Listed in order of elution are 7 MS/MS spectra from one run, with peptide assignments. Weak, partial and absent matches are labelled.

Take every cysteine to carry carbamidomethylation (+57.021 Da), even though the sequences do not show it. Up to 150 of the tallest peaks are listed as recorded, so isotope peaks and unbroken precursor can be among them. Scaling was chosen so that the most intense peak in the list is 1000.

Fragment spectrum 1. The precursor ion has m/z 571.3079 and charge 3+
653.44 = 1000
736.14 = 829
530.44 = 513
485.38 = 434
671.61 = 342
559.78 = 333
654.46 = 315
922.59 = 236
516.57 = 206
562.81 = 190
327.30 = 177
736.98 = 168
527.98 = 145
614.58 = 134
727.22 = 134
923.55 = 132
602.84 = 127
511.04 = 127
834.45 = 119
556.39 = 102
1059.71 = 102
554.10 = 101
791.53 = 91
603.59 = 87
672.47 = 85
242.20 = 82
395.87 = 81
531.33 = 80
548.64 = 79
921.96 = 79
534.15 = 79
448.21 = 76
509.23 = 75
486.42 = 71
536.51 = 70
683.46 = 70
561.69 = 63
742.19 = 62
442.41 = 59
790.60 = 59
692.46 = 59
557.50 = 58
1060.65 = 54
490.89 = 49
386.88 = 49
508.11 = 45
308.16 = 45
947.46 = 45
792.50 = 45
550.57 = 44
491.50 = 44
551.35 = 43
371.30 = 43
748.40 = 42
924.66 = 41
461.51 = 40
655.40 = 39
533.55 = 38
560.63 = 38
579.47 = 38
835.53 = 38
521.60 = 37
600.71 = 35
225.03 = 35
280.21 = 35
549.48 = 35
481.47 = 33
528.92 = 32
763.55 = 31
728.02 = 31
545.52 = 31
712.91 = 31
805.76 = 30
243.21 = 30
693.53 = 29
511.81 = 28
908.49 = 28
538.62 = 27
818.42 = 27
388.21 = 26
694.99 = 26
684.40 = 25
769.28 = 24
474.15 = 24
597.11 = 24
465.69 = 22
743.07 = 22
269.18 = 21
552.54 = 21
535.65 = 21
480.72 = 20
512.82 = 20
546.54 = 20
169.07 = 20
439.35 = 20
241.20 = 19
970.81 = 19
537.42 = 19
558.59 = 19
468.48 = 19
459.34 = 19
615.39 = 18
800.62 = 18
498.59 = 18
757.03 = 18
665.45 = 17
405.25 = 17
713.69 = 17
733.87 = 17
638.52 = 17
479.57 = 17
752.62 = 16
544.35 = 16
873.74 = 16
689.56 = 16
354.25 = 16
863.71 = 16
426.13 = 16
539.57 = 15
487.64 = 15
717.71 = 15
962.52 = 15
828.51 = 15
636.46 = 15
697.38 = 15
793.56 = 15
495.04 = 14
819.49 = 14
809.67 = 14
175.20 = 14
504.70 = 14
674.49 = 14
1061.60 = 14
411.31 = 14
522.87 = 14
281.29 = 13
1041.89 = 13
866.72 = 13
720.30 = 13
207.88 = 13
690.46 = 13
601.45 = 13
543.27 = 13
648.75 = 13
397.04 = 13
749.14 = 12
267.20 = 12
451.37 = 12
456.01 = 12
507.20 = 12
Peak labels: y3 +VNR 388.21, y4 +P 485.38, y5 +A 556.39, y6 +P 653.44, y6^2+ 327.30, y7 +H 790.60, y7^2+ 395.87, y9^2+ +VM 511.04, y11^2+ +AI 602.84, y12^2+ +H 671.61, y13^2+ +E 736.14, b2 +LQ 242.20, b6 692.46, b7 +V 791.53, b8 +M 922.59, b9 +H 1059.71, b9^2+ 530.44, b11^2+ +PA 614.58, y4 isotope 486.42, y6 isotope 654.46, b6 isotope 693.53, b7 isotope 792.50, b8 isotope 923.55, b9 isotope 1060.65
First choice: LQEHAIVMHPAPVNR (high, 99%)

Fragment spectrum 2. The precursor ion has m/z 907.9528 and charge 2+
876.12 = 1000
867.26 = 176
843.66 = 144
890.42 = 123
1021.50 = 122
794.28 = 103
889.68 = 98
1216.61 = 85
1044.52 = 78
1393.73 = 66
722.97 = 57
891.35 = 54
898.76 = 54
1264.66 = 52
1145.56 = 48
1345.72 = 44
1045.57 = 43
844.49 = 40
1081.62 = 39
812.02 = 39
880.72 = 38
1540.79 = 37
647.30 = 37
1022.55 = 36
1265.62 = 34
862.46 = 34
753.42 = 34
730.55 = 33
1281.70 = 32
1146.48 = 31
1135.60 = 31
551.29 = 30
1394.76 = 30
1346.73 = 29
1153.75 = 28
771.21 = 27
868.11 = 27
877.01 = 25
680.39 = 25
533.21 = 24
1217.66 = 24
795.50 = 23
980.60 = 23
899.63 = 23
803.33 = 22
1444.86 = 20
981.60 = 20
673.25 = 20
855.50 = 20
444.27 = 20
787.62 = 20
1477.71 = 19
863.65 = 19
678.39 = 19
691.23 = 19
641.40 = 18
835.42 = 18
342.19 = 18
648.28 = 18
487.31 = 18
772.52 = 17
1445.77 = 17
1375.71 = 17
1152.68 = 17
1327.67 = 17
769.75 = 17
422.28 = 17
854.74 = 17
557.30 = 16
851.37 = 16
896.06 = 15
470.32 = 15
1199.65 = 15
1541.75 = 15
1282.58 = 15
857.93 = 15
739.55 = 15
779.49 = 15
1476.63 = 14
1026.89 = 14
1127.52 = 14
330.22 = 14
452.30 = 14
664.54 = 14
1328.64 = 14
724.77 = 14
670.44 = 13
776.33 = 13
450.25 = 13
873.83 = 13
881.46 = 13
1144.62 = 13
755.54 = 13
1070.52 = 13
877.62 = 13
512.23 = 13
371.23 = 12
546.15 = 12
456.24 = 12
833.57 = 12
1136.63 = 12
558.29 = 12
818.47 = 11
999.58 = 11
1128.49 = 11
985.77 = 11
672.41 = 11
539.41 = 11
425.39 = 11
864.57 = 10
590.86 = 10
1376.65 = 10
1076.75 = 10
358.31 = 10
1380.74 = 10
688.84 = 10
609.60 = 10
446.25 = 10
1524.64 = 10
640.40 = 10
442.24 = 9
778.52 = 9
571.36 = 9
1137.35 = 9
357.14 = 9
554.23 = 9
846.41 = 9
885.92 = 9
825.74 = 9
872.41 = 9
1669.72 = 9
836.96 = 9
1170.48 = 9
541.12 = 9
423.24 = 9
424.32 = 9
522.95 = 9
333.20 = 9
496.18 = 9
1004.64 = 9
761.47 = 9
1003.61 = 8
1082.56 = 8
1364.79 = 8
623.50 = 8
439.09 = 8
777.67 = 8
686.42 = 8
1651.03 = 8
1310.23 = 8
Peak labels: y4 551.29, y5 +E 680.39, y6 +N 794.28, y8 +HI 1044.52, y9 +T 1145.56, y10 +A 1216.61, y11 +E 1345.72, y12 +V 1444.86, y12^2+ 722.97, y14^2+ +LE 843.66, b10 1021.50, b11 +N 1135.60, b12 +E 1264.66, b13 +E 1393.73, b14 +M(ox) 1540.79, y4-18 533.21, b8-18 753.42, b9-18 or y7-17 890.42, b10 isotope 1022.55, y8 isotope 1045.57, b11 isotope 1136.63, y9 isotope 1146.48, y10 isotope 1217.66, b12 isotope 1265.62, y11 isotope 1346.73, b13 isotope 1394.76, y12 isotope 1445.77, b14 isotope 1541.75
First choice: GALEVEATHINEEM(ox)KK (high, 99%)

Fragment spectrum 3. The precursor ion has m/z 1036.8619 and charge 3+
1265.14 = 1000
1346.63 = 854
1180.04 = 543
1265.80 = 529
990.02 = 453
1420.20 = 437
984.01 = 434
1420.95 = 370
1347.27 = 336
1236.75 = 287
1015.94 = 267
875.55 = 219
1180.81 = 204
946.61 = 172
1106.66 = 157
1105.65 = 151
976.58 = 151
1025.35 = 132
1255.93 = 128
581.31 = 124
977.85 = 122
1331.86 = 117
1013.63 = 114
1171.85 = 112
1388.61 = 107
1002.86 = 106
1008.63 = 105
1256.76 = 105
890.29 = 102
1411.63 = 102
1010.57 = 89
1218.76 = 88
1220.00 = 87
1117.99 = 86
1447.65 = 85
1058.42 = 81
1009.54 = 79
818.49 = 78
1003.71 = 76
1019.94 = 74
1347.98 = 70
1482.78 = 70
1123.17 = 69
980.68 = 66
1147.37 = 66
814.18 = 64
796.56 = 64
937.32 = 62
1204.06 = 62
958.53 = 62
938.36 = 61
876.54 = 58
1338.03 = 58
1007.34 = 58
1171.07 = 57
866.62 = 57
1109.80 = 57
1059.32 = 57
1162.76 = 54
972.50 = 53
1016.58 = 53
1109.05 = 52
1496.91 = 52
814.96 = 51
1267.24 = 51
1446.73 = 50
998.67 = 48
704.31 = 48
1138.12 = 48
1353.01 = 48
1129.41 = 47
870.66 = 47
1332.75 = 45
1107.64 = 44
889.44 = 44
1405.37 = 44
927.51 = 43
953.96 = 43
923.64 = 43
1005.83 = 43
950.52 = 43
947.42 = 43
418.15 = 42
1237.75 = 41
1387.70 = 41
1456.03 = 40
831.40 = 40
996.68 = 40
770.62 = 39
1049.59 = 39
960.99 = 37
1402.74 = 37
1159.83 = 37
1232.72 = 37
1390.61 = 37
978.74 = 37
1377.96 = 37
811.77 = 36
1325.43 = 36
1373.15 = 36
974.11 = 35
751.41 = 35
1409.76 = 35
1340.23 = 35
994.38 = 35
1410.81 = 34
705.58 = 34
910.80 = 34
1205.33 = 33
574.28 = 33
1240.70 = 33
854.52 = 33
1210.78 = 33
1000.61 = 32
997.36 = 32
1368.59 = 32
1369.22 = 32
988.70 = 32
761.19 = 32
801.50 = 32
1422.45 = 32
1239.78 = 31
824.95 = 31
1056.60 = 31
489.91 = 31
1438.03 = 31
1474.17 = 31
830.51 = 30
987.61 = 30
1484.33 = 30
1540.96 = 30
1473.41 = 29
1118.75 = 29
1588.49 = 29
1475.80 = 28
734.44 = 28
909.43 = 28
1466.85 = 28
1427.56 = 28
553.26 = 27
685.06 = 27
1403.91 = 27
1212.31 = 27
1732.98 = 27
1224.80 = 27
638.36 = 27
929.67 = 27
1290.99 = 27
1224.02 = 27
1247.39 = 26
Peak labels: y8 818.49, y9 +G 875.55, y10 +T 976.58, y11 +E 1105.65, y12 +L 1218.76, y13 +L 1331.86, y14 +A 1402.74, y19^2+ 1008.63, y22^2+ +NEV 1180.04, y24^2+ +GI 1265.14, y25^2+ +Y 1346.63, y26^2+ +M(ox) 1420.20, y28^3+ +AQ 1013.63, b5 581.31, b6 +G 638.36, b7 +I 751.41, b13 1482.78, b18^2+ 1002.86, b20^2+ +ET 1117.99, y10-18 958.53, y24-18^2+ 1255.93, b7-17 734.44, y20^2+ or b19-18^2+ 1058.42, y9 isotope 876.54, y13 isotope 1332.75, y14 isotope 1403.91
First choice: AAQM(ox)YGINEVYLISHALLETGNGTSQLAK (high, 99%)

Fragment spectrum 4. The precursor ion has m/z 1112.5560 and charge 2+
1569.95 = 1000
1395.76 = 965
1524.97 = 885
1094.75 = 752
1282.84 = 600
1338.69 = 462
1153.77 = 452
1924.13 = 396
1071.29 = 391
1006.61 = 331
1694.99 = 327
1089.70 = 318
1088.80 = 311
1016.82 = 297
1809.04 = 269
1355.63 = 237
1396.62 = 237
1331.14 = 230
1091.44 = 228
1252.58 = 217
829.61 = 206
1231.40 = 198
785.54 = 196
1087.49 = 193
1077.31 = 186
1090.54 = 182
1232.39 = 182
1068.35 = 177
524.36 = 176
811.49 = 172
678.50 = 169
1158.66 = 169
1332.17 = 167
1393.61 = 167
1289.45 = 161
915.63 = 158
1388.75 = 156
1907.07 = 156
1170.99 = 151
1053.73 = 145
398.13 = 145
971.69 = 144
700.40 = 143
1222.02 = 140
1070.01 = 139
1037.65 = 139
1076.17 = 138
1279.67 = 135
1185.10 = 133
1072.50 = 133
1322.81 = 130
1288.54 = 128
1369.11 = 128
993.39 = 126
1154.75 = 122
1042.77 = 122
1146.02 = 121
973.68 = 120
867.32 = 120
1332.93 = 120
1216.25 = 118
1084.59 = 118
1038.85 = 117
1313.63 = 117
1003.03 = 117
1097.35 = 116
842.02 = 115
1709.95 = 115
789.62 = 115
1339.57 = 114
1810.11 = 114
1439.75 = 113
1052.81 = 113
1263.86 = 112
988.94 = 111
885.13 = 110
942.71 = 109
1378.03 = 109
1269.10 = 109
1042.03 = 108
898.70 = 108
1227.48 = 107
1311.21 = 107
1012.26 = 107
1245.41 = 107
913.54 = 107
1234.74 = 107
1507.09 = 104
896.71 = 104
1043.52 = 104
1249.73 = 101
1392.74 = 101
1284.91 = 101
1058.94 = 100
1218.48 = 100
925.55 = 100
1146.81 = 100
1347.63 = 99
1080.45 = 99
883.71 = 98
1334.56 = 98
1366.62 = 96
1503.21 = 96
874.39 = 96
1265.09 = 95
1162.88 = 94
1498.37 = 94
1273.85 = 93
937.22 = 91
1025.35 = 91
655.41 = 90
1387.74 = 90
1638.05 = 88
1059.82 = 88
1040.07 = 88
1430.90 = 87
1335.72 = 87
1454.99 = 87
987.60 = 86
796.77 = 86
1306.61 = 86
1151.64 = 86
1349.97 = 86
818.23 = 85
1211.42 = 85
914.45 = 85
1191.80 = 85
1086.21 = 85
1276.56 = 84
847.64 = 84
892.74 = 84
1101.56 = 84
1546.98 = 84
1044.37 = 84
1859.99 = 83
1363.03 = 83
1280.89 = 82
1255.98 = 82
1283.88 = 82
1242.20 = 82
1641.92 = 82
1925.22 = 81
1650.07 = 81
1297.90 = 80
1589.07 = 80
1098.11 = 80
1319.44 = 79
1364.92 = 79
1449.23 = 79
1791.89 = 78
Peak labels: y5 678.50, y7 +TL 892.74, y8 +N 1006.61, y9 +F 1153.77, y10 +E 1282.84, y11 +L 1395.76, y12 +E 1524.97, y13 +I 1638.05, y14 +G 1694.99, y15 +N 1809.04, y16 +D 1924.13, b6 700.40, b7 +E 829.61, b8 +L 942.71, b9 +E 1071.29, b14 1709.95, y15-17 1791.89, b3-18 398.13, b7-18 811.49, b8-17 925.55, y9 isotope 1154.75, y10 isotope 1283.88, y11 isotope 1396.62, y15 isotope 1810.11, y16 isotope 1925.22
First choice: HYDNGIELEFNTLYQVLR (high, 99%)

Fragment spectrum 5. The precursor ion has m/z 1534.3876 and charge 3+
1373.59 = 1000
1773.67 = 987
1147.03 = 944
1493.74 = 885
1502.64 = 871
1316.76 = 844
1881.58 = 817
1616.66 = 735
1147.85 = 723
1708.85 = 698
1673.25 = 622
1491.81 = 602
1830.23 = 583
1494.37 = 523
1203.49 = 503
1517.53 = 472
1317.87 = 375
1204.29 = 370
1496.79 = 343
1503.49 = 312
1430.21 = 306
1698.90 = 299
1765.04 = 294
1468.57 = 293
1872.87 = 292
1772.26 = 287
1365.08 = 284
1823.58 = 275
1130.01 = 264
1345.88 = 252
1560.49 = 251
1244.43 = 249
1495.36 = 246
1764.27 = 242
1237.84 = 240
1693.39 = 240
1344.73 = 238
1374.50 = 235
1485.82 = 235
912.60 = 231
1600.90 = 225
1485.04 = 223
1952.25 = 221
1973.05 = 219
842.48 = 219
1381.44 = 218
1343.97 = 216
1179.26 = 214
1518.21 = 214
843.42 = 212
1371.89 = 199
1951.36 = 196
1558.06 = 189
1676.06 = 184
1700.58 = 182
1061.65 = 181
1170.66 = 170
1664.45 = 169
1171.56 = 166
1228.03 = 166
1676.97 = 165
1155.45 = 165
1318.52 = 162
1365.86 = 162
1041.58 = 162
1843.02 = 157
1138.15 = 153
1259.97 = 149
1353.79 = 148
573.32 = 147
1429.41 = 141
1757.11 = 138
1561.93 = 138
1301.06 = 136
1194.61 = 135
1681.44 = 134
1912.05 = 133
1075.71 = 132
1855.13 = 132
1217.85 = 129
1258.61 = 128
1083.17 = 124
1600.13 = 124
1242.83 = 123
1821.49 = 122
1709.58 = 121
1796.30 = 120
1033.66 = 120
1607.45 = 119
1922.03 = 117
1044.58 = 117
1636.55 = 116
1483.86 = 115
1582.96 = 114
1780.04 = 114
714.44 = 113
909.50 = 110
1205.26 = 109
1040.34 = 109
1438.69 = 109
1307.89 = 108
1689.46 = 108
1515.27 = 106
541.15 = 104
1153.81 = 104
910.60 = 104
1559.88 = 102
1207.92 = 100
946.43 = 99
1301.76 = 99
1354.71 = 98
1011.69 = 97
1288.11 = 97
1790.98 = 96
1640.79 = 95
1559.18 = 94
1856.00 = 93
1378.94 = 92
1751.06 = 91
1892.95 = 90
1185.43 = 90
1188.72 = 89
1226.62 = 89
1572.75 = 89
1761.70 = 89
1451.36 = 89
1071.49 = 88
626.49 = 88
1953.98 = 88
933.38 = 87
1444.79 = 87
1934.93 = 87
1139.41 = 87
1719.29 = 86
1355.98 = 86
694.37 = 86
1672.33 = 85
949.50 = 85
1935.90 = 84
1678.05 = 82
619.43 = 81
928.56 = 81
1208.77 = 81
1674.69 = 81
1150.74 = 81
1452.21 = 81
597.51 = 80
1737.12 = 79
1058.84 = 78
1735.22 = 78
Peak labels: y7 842.48, y9 +SD 1044.58, y11 +HY 1344.73, y16 1843.02, y20^2+ 1147.03, y21^2+ +L 1203.49, y24^2+ +NPE 1373.59, y29^2+ 1672.33, y31^2+ +EA 1772.26, y39^3+ 1496.79, b5 573.32, b11 1258.61, y11 isotope 1345.88
First choice: LSDEQENEIEALLDQENPELPRPVGNDIVHYSDYFEGAQK (fairly high, 90%)

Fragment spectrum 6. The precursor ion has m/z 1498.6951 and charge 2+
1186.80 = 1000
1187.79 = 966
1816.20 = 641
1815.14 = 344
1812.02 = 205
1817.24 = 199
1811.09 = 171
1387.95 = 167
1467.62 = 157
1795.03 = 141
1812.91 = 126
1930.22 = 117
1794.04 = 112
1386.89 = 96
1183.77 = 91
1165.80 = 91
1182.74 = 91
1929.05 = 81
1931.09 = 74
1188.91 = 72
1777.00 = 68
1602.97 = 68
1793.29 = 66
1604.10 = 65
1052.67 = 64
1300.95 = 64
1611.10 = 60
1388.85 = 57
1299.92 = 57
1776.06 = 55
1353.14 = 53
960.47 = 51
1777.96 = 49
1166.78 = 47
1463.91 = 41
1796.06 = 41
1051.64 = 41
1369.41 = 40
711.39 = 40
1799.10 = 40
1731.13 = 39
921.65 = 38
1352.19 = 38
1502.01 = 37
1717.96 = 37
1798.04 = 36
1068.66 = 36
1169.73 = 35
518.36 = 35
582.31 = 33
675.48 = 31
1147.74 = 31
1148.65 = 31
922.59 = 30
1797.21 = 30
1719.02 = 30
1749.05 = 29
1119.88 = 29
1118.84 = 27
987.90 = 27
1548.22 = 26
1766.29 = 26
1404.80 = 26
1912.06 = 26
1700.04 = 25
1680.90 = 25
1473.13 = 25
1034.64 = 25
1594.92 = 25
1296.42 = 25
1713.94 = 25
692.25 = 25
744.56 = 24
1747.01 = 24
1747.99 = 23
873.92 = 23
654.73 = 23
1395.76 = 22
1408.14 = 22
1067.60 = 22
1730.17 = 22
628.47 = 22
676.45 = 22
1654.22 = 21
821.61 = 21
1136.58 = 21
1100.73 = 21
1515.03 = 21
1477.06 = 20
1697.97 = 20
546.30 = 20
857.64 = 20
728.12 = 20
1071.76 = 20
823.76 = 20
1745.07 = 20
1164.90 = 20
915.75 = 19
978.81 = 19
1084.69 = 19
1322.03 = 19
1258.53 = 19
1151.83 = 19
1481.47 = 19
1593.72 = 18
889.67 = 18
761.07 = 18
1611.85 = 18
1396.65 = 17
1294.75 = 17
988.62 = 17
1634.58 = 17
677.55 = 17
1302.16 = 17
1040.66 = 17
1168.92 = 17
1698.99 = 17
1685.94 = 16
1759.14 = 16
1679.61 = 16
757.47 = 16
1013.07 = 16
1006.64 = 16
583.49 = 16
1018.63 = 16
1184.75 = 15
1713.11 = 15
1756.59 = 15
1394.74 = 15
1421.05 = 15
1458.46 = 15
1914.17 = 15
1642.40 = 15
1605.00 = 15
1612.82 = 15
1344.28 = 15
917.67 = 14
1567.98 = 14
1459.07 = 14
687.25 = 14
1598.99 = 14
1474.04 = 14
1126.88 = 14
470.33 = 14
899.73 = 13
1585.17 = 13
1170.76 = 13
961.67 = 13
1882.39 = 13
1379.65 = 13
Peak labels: y4 518.36, y6 +LL 744.56, y10 1186.80, y11 +I 1299.92, y12 +S 1386.89, y13 +D 1502.01, y14 +T 1602.97, y15 +D 1717.96, y16 +P 1815.14, y17 +N 1929.05, b8 921.65, b9 +F 1068.66, b10 +N 1182.74, b15 1697.97, b16 +I 1811.09, y10-17 1169.73, y15-18 1700.04, y17-17 1912.06, b6-17 675.48, b9-17 1051.64, b10-17 1165.80, b15-17 1680.90, b16-17 1794.04, b10-17 isotope 1166.78, y10-17 isotope 1170.76, y14 isotope 1604.10, b15 isotope 1698.99, y15 isotope 1719.02, b16-17 isotope 1795.03, b16 isotope 1812.02, y17 isotope 1930.22
First choice: FM(ox)LGNINDFNPDTDSIPESELLEVDR (high, 99%)

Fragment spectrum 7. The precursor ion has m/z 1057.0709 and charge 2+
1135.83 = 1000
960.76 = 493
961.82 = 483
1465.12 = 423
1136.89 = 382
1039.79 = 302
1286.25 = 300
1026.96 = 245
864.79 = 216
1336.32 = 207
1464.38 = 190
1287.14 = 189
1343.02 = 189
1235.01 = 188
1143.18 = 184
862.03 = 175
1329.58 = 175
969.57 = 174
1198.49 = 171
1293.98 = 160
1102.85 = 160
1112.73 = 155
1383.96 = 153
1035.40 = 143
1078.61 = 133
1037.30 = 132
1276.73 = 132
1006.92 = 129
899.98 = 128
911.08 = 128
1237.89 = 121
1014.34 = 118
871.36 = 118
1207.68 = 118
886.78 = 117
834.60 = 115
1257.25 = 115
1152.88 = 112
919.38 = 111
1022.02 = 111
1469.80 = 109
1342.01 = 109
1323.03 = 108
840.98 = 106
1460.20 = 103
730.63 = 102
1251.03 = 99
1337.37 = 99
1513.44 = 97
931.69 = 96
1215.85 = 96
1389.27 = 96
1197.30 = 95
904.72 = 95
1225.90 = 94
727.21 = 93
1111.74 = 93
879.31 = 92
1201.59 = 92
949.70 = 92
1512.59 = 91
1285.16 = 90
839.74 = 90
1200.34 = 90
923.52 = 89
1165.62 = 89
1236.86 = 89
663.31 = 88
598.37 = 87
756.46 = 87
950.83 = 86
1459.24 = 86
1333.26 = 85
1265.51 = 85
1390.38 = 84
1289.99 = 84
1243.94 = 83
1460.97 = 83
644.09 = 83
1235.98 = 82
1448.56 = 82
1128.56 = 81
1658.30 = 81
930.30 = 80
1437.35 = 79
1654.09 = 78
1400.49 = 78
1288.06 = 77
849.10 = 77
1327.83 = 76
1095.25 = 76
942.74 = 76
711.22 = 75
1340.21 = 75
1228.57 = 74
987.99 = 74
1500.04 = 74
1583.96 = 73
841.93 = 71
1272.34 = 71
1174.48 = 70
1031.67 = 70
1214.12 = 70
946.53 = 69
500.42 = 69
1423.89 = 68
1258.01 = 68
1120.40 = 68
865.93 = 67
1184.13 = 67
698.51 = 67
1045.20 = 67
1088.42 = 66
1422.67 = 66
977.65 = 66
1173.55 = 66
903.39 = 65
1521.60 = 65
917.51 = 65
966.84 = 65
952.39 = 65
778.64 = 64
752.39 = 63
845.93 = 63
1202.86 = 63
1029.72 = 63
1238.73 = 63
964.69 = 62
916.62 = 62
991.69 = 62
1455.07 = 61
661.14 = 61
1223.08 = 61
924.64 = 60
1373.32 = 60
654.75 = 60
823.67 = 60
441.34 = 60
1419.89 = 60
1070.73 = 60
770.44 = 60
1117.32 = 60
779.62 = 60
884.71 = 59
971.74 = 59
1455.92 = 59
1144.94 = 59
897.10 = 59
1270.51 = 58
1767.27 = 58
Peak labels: y8 864.79, y10 +DV 1078.61, y11 +G 1135.83, y12 +V 1235.01, b7 778.64, b14 1469.80, b17 +IIA 1767.27, b9-18 960.76, y8 isotope 865.93, y11 isotope 1136.89, y12 isotope 1235.98
First choice: (pyro)-QLPVDELTVGDVGYIIASIK (medium, 80%)

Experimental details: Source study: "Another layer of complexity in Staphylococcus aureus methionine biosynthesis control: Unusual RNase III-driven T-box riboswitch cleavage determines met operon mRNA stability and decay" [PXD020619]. The sample was taken from Staphylococcus aureus subsp. aureus str. Newman. Sample details: strain: Newman; material: cells; medium: chemically defined medium without methionine; treatment: methionine addition after methionine deprivation; dose: 10 mM methionine; time: 60 min after methionine addition; method: Orbitrap Elite, label-free. Proteins were proteolysed with trypsin. Spectra were acquired by CID fragmentation. Low-resolution MS/MS; allow 0.5 m/z on fragment masses.